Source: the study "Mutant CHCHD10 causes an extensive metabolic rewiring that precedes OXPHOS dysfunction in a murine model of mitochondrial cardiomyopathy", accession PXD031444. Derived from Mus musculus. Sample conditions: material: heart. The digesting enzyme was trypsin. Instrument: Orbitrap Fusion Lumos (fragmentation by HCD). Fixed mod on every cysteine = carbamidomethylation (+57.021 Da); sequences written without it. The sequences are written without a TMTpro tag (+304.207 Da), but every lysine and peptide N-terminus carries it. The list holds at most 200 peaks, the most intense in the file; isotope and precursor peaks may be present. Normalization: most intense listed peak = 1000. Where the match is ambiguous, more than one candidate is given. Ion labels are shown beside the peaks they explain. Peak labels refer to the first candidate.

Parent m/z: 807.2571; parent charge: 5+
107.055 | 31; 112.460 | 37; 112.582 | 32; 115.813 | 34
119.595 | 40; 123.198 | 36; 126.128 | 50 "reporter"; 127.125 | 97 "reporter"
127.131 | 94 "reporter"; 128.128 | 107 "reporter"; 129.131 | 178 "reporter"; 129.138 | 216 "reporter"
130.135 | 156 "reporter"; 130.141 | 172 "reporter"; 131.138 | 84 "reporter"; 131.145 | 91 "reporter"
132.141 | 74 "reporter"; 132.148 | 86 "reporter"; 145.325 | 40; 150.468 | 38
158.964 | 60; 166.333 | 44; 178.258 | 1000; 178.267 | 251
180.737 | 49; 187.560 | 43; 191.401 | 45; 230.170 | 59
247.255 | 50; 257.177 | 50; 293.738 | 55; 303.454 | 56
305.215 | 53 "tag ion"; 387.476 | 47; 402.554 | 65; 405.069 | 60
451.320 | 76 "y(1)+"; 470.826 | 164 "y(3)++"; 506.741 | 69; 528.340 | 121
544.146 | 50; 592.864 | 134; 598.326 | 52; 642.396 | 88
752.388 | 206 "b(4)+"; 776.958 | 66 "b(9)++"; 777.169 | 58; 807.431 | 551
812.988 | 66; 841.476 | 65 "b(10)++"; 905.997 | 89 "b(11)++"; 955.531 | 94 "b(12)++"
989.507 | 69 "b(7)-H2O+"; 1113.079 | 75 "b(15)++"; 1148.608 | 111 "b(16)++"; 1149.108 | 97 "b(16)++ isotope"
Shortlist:
  NGFEPASLKEEVGEEAIVELVENGKK: strong, 90%
PTMs: only the fixed ones
Chemical formula: C155[13C]28H299N35[15N]8O56
Explained intensity: 43%
Bond coverage: 9 of 25
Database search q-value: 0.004
Protein match: Myosin-9 (Myh9, Q8VDD5)
Protein positions: 39-64